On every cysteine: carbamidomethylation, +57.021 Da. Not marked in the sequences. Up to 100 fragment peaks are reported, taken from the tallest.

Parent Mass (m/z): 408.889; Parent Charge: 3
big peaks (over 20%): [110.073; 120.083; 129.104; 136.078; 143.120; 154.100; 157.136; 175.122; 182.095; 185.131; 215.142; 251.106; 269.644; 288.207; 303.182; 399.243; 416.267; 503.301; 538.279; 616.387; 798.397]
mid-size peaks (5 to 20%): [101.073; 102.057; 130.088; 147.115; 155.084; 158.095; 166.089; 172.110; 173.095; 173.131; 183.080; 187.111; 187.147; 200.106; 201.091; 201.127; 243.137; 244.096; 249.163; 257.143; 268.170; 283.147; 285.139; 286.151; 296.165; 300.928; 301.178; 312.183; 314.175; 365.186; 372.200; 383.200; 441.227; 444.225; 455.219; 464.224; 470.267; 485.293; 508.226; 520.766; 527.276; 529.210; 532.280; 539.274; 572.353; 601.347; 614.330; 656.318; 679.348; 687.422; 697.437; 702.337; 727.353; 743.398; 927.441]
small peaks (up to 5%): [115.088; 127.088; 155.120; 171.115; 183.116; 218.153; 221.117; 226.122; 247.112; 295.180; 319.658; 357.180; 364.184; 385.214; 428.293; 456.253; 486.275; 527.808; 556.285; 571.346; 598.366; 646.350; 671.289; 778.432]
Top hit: IALEAAEQSHR
Probability: 99%
Other contenders: none in contention
Modified residues: none
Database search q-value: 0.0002
Measured neutral mass: 1223.645 Da
Order not shown by the fragments: Q8-S9
Annotated peaks:
ion	m/z
immonium Q	101.073
immonium E	102.057
immonium H	110.073
a2	157.136
y1-NH3	158.095
y1	175.122
b2	185.131
internal-ALE-H2O	296.165
y2	312.183
internal-ALE	314.175
y5-H2O^2+	319.658
y6^2+	364.184
internal-ALEA	385.214
y8-H2O^2+	455.219
y8^2+	464.224
y9^2+	520.766
y4	527.276
y10^2+	556.285
y5	656.318
y6	727.353
y7	798.397
y8	927.441
Likely interfering peptide: QAISIQR/2 at m/z 408.25, with b2 200.106, y2 303.182, y3 416.267, y4 503.301, y5 616.387, y6 687.422

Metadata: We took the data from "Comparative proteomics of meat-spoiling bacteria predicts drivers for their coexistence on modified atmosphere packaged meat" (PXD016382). Experimental condition: material: bacterial cells; medium: meat simulation medium; time: exponential growth phase. The proteins underwent trypsin digestion. Spectra were recorded on Q Exactive HF-X using HCD fragmentation.